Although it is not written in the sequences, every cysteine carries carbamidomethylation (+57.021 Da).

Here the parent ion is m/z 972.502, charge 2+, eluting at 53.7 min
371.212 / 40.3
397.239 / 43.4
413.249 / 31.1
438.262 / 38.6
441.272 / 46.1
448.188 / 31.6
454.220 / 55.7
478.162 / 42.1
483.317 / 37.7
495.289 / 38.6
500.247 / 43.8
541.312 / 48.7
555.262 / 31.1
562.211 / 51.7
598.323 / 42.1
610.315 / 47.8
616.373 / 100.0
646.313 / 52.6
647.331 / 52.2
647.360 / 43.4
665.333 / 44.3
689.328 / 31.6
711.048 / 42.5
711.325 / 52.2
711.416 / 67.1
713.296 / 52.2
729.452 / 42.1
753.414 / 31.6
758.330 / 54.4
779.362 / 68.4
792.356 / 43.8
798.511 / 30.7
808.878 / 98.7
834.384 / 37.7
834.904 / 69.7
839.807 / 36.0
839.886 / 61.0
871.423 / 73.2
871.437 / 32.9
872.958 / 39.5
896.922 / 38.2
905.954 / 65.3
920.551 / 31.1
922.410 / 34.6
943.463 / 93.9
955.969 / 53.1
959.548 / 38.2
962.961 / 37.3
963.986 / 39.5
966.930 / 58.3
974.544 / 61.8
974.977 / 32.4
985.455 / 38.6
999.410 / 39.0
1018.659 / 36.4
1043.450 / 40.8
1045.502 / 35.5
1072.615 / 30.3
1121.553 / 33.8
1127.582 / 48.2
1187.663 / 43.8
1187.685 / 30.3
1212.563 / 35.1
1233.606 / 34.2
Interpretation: KQEQEDNLTEITNLLR
ID confidence: fairly high, 90%
Modifications: none
Formula: C81H138N24O31
Intensity explained: 11%
Cleavages seen: 4 of 15
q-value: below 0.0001
Observed mass: 1942.989 Da
Residues whose order the peaks leave open: K1-D6, N7-L8, T9-E10, T12-R16
Annotated peaks: 616.373 y5; 729.452 y6; 758.330 b6; 959.548 y8; 963.986 precursor-NH3++; 985.455 b8

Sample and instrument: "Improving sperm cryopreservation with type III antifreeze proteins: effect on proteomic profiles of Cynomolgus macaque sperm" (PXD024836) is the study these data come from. The sample: organism: Macaca fascicularis; material: sperm. Proteolysis: trypsin. Spectra from timsTOF Pro.